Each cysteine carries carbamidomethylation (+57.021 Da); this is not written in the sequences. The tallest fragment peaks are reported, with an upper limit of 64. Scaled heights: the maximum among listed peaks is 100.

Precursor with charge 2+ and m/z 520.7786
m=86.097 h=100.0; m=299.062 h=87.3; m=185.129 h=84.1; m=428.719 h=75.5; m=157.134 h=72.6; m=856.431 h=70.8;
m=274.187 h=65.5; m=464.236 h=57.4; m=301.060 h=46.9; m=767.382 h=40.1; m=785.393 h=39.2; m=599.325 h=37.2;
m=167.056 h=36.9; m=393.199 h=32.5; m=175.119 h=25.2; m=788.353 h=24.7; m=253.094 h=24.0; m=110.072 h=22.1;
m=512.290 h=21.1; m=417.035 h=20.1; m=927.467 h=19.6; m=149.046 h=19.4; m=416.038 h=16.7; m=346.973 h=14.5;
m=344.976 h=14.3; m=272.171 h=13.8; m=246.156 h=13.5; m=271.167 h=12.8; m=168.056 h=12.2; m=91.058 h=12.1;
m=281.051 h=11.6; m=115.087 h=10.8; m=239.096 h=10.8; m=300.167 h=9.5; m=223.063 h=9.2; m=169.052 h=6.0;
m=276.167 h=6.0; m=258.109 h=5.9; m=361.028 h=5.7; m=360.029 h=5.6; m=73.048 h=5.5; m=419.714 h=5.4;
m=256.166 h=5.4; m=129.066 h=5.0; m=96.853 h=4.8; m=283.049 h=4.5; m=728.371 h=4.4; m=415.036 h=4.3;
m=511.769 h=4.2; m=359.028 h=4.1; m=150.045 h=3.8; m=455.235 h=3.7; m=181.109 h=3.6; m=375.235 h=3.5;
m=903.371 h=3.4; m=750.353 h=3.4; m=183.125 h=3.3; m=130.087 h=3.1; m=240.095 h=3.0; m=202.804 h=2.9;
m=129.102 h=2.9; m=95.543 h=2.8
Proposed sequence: LAAGESHVTR
Estimated confidence: 0.50
Not ruled out: IAAGESHVTR, 0.50
Peak labels (first sequence):
m=86.097 h=100.0 immonium L/I; m=299.062 h=87.3 unassigned; m=185.129 h=84.1 b2; m=428.719 h=75.5 y8++; m=157.134 h=72.6 a2; m=856.431 h=70.8 y8;
m=274.187 h=65.5 unassigned; m=464.236 h=57.4 y9++; m=301.060 h=46.9 unassigned; m=767.382 h=40.1 y7-H2O; m=785.393 h=39.2 y7; m=599.325 h=37.2 y5;
m=167.056 h=36.9 unassigned; m=393.199 h=32.5 y7++; m=175.119 h=25.2 y1; m=788.353 h=24.7 unassigned; m=253.094 h=24.0 unassigned; m=110.072 h=22.1 immonium H;
m=512.290 h=21.1 unassigned; m=417.035 h=20.1 unassigned; m=927.467 h=19.6 y9; m=149.046 h=19.4 unassigned; m=416.038 h=16.7 unassigned; m=346.973 h=14.5 unassigned;
m=344.976 h=14.3 unassigned; m=272.171 h=13.8 unassigned; m=246.156 h=13.5 unassigned; m=271.167 h=12.8 unassigned; m=168.056 h=12.2 unassigned; m=91.058 h=12.1 unassigned;
m=281.051 h=11.6 unassigned; m=115.087 h=10.8 unassigned; m=239.096 h=10.8 unassigned; m=300.167 h=9.5 y5++; m=223.063 h=9.2 unassigned; m=169.052 h=6.0 unassigned;
m=276.167 h=6.0 y2; m=258.109 h=5.9 int(AGE); m=361.028 h=5.7 unassigned; m=360.029 h=5.6 unassigned; m=73.048 h=5.5 unassigned; m=419.714 h=5.4 y8-H2O++;
m=256.166 h=5.4 b3; m=129.066 h=5.0 int(AG); m=96.853 h=4.8 unassigned; m=283.049 h=4.5 unassigned; m=728.371 h=4.4 y6; m=415.036 h=4.3 unassigned;
m=511.769 h=4.2 precursor-H2O++; m=359.028 h=4.1 unassigned; m=150.045 h=3.8 unassigned; m=455.235 h=3.7 y9-H2O++; m=181.109 h=3.6 unassigned; m=375.235 h=3.5 y3;
m=903.371 h=3.4 unassigned; m=750.353 h=3.4 unassigned; m=183.125 h=3.3 unassigned; m=130.087 h=3.1 unassigned; m=240.095 h=3.0 unassigned; m=202.804 h=2.9 unassigned;
m=129.102 h=2.9 unassigned; m=95.543 h=2.8 unassigned

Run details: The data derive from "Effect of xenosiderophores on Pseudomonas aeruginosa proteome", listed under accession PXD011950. Organism: Pseudomonas aeruginosa PAO1. The study asks how Pseudomonas aeruginosa changes its proteome when it senses siderophores made by other microbes (xenosiderophores). PAO1 was grown under iron starvation with or without different xenosiderophores, and cell lysates were analysed by shotgun proteomics in biological triplicates. The sample: strain: PAO1; material: cell lysate; medium: iron-starvation medium. enzyme=trypsin. Mass spectrometer used: Q Exactive.